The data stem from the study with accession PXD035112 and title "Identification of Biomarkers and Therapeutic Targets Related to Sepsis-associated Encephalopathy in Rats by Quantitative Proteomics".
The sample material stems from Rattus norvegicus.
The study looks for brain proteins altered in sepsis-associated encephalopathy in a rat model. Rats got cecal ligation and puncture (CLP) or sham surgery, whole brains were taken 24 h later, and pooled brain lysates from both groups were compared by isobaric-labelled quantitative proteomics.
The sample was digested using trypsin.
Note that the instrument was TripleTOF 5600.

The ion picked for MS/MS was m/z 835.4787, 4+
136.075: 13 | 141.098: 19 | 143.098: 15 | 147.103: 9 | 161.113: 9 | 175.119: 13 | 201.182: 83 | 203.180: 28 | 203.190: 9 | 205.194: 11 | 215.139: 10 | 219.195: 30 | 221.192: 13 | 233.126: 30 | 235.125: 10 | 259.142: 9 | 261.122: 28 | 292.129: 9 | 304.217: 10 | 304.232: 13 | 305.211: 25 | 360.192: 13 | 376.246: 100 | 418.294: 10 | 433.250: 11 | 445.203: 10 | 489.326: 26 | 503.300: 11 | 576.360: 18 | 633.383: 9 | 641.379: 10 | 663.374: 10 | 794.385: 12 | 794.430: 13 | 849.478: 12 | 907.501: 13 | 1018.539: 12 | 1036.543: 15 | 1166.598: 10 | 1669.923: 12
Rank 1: (+304.21)-ALSSEGK(+304.21)PYVTK(+304.21)EELYQNLTR (0.99)
Molecular formula: C128[13C]21H244N37[15N]3O45
Error: +6.2 ppm
Share of listed intensity explained: 42%
Backbone bonds with an ion: 10 of 20
Peak annotations:
136.075: 13 (imm(Y)) | 141.098: 19 (n/a) | 143.098: 15 (n/a) | 147.103: 9 (n/a) | 161.113: 9 (n/a) | 175.119: 13 (y1) | 201.182: 83 (n/a) | 203.180: 28 (n/a) | 203.190: 9 (n/a) | 205.194: 11 (n/a) | 215.139: 10 (n/a) | 219.195: 30 (n/a) | 221.192: 13 (n/a) | 233.126: 30 (n/a) | 235.125: 10 (n/a) | 259.142: 9 (y2-NH3) | 261.122: 28 (n/a) | 292.129: 9 (n/a) | 304.217: 10 (n/a) | 304.232: 13 (n/a) | 305.211: 25 (tag ion) | 360.192: 13 (PYV internal) | 376.246: 100 (b1) | 418.294: 10 (n/a) | 433.250: 11 (n/a) | 445.203: 10 (n/a) | 489.326: 26 (b2) | 503.300: 11 (y4) | 576.360: 18 (b3) | 633.383: 9 (n/a) | 641.379: 10 (b7++) | 663.374: 10 (n/a) | 794.385: 12 (n/a) | 794.430: 13 (y6) | 849.478: 12 (b6) | 907.501: 13 (y7) | 1018.539: 12 (y8-H2O) | 1036.543: 15 (y8) | 1166.598: 10 (n/a) | 1669.923: 12 (n/a)